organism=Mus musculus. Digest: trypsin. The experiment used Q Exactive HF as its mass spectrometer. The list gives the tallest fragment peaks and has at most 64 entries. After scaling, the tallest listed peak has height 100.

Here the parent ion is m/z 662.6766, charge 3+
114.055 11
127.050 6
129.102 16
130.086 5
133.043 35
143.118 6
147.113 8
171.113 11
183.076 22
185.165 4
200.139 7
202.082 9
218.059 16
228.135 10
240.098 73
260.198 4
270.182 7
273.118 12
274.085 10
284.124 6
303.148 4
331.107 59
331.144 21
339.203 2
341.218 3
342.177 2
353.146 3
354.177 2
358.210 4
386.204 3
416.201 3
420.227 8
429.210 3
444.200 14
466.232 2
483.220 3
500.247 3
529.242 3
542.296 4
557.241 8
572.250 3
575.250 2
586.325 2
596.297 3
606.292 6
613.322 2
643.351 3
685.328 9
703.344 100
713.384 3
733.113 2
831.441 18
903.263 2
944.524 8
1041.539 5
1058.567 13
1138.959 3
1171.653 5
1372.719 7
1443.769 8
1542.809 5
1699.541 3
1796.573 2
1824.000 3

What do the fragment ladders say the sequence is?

Converting the precursor at m/z 662.6766 (3+) to neutral mass gives 1985.008 Da.

y series read C-terminus first; origin at water plus a proton (19.018):
y1 147.113: +128.095 = K
y2 260.198: +113.085 = L/I
y3 420.227: +160.029 = C(+57.02)
y 606.292: +186.065 = possibly W, or A + D, or E + G
y 703.344: +97.052 = P
y 831.441: +128.097 = K
y 944.524: +113.083 = L/I
y 1058.567: +114.043 = N
y 1171.653: +113.086 = L/I
y 1372.719: +201.066 = possibly N + S
y 1443.769: +71.050 = A
From the final y ion to the full peptide (MH+): 542.25 = an unassigned stretch

Start at 1.007 (a proton) and follow the b series from the N-terminus:
b1 114.055: +113.048 = A with the terminal +42.01
b2 274.085: +160.030 = C(+57.02)
b3 331.107: +57.022 = G

From b 331.107, y 1443.769 and the neutral mass: 212.15 = possibly L/I + V

Reading, N- to C-terminus: [Acetyl]-AC[Carbamidomethyl]G[212.15 Da]A[201.066 Da]LNLKP[186.065 Da]C[Carbamidomethyl]LK (unresolved stretches are given as masses). I and L are not distinguished.

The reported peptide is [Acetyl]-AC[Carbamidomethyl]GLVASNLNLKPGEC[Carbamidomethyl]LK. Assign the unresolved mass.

LV accounts for the 212.15 gap (calc. 212.152).
SN accounts for the 201.066 gap (calc. 201.075).
GE accounts for the 186.065 gap (calc. 186.064).
Calculated mass 1985.007 Da; observed 1985.008 Da.

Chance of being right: 99%
Assignments: 114.055 b1, 129.102 y1-H2O, 130.086 y1-NH3, 133.043 imm C(cam), 143.118 int GL-CO, 147.113 y1, 171.113 int GL, 200.139 int NL-CO, 202.082 int SN, 218.059 int C[Carbamidomethyl]G, 228.135 int NL, 260.198 y2, 270.182 int GLV, 273.118 int ASN, 274.085 b2, 284.124 int PGE, 331.107 b3, 331.144 int C[Carbamidomethyl]GL, 341.218 int LNL, 342.177 int NLN, 386.204 int ASNL, 420.227 y3, 429.210 int SNLN, 557.241 int PGEC[Carbamidomethyl]L, 586.325 y10^2, 606.292 y5, 643.351 y11^2, 685.328 y6-H2O, 703.344 y6, 713.384 y13-H2O^2, 831.441 y7, 944.524 y8, 1041.539 y9-NH3, 1058.567 y9, 1171.653 y10, 1372.719 y12, 1443.769 y13